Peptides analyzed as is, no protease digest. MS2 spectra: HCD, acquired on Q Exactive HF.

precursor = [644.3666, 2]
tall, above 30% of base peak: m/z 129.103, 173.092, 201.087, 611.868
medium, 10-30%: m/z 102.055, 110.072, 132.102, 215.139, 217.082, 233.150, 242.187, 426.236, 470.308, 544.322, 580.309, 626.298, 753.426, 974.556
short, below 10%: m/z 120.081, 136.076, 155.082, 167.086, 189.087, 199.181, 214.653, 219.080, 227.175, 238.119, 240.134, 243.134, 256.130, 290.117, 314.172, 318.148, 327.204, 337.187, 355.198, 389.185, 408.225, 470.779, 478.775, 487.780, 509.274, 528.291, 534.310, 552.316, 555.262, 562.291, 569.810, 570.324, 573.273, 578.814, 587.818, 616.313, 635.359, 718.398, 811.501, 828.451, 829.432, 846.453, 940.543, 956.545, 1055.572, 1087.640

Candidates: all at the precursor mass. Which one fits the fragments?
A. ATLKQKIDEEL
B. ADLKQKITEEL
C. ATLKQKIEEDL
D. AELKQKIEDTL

Candidate D. b and y ions matched: 3 for A, 2 for B, 3 for C and 17 for D.

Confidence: almost certain
Interpreted peaks:
m/z 132.102: y1
m/z 233.150: y2
m/z 718.398: y6
m/z 846.453: y7
m/z 974.556: y8
m/z 487.780: y8^2
m/z 1087.640: y9
m/z 544.322: y9^2
m/z 201.087: b2
m/z 314.172: b3
m/z 570.324: b5
m/z 811.501: b7
m/z 940.543: b8
m/z 470.779: b8^2
m/z 1055.572: b9
m/z 528.291: b9^2
m/z 578.814: b10^2
m/z 215.139: y2-18
m/z 828.451: y7-18
m/z 829.432: y7-17
m/z 956.545: y8-18
m/z 478.775: y8-18^2
m/z 552.316: b5-18
m/z 569.810: b10-18^2
m/z 173.092: a2
m/z 635.359: precursor-18^2
m/z 102.055: immonium E